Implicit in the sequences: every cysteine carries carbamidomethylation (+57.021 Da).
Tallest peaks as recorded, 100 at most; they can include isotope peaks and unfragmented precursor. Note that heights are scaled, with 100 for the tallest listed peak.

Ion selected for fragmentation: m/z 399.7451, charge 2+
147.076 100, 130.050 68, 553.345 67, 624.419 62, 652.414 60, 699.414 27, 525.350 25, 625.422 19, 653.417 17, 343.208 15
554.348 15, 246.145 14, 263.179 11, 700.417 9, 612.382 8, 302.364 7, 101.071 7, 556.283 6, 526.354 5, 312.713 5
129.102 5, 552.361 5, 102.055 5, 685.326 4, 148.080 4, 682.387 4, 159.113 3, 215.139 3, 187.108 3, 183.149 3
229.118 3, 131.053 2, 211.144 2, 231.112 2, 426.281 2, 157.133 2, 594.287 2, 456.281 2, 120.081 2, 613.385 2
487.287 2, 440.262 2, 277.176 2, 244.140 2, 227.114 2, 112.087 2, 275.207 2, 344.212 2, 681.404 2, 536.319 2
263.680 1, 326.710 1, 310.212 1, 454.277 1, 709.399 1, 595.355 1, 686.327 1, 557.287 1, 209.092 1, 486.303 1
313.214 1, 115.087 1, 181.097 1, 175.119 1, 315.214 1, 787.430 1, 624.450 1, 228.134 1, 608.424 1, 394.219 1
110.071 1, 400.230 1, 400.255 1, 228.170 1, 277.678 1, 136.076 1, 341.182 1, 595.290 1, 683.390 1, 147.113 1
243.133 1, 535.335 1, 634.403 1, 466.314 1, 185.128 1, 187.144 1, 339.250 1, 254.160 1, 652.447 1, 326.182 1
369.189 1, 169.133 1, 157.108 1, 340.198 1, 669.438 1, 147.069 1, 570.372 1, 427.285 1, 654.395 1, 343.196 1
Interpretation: VSRPIVQ (confidence 0.99)
Mods: none; Calculated mass: 797.4759 Da; Mass error: -0.4 ppm; Explained intensity: 86%; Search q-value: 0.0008
Annotated peaks: 101.071 [imm(Q)] | 112.087 [imm(R-NH3)] | 130.050 [y1-NH3] | 131.053 [y1-NH3 iso1] | 147.076 [y1] | 148.080 [y1 iso1] | 159.113 [a2] | 183.149 [int(PI-CO)] | 187.108 [b2] | 211.144 [int(PI)] | 228.134 [y2-H2O] | 229.118 [y2-NH3] | 244.140 [int(SR)] | 246.145 [y2] | 254.160 [int(RP)] | 277.176 [b5^2+] | 277.678 [b5^2+ iso1] | 310.212 [int(PIV)] | 315.214 [a3] | 326.182 [b3-NH3] | 326.710 [b6^2+] | 343.208 [b3] | 344.212 [b3 iso1] | 440.262 [b4] | 454.277 [int(SRPI)] | 456.281 [y4] | 466.314 [int(RPIV)] | 525.350 [a5] | 526.354 [a5 iso1] | 535.335 [b5-H2O] | 536.319 [b5-NH3] | 553.345 [b5] | 554.348 [b5 iso1] | 595.355 [y5-NH3] | 612.382 [y5] | 613.385 [y5 iso1] | 624.419 [a6] | 625.422 [a6 iso1] | 634.403 [b6-H2O] | 652.414 [b6] | 653.417 [b6 iso1] | 681.404 [y6-H2O] | 682.387 [y6-NH3] | 683.390 [y6-NH3 iso1] | 699.414 [y6] | 700.417 [y6 iso1]

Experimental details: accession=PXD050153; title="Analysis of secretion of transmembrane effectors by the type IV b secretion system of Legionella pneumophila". Sample species: Legionella pneumophila. The study asks how transmembrane-domain effectors of Legionella pneumophila are secreted by the type IVb (Dot/Icm) secretion system. Bacterial crude membranes were separated on a sucrose density gradient into 12 fractions, and fractions were analysed by in-gel digestion and LC-MS/MS to profile effector localisation. Some inner membrane samples were urea-extracted before analysis. Protease used: trypsin. Acquisition details: instrument Q Exactive, fragmentation HCD.